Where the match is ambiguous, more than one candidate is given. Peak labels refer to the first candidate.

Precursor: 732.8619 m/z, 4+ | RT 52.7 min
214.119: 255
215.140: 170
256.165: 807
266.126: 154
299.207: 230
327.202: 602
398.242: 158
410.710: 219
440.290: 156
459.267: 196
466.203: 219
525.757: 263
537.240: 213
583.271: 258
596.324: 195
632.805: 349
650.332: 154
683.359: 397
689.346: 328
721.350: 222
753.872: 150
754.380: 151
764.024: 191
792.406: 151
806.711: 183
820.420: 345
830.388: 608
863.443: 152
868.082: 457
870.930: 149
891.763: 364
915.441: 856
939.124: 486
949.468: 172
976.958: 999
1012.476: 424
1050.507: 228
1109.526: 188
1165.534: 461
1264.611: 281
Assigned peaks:
y5 459.267
y6 596.324
y7 683.359
y8 820.420
y8 2+ 410.710
y9 949.468
y10 1050.507
y10 2+ 525.757
y11 1165.534
y11 2+ 583.271
y12 1264.611
y12 2+ 632.805
y13 2+ 689.346
y14 2+ 753.872
y16 2+ 870.930
y18 2+ 976.958
y19 2+ 1012.476
y21 2+ 1109.526
y23 3+ 806.711
y24 3+ 830.388
y25 3+ 868.082
y26 3+ 891.763
y27 3+ 915.441
y28 3+ 939.124
b3 256.165
b4 327.202
b5 440.290
a4 299.207
int. AAA 214.119
int. AGH 266.126
y14 2+ iso1 754.380
Match: IAAALAEAGHAPDAYEIVDTEHSHAAAAR
P(correct): 99%
Modifications: none
Chemical formula: C126H194N38O43
Bonds covered: 20 of 28

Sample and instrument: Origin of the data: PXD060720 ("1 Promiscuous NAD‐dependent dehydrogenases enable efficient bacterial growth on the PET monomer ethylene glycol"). The sample under study is from Paracoccus denitrificans SD1. Sample conditions: material: cells. The protein sample was treated with trypsin for digestion. Measured on Orbitrap Exploris 480 (HCD).